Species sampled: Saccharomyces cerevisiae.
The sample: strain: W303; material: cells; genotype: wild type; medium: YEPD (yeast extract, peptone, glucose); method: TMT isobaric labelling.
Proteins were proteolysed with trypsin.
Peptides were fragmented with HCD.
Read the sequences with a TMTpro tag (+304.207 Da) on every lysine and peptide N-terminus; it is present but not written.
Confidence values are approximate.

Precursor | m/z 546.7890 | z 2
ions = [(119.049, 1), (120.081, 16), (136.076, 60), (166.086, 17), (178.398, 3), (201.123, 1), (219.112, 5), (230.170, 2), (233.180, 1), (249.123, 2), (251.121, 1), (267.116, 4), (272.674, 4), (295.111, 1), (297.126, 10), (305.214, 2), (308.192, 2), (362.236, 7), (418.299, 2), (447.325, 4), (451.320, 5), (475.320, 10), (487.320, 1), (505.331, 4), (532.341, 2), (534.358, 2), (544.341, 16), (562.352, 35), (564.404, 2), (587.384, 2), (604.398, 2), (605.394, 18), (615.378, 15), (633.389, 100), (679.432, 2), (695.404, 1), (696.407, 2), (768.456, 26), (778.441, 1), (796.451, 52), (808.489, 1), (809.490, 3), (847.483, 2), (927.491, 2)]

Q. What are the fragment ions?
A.
166.086  y1
297.126  y2
362.236  b1
475.320  b2
562.352  b3
633.389  b4
796.451  b5
927.491  b6
544.341  b3-H2O
615.378  b4-H2O
778.441  b5-H2O
447.325  a2
534.358  a3
605.394  a4
768.456  a5
201.123  int. LS
267.116  int. YM-CO
295.111  int. YM
120.081  imm F
136.076  imm Y
305.214  intact tag

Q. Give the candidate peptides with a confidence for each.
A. GLSAYMF (confidence 99%)

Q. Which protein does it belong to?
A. Non-histone chromosomal protein 6B (NHP6B, P11633), residues 30 to 36.

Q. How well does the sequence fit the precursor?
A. The theoretical m/z is 546.7896, which gives an error of -1.1 ppm.

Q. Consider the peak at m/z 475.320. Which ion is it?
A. m/z 475.320 is labelled b2, which refers to the first 2 residues (GL), charge 1+.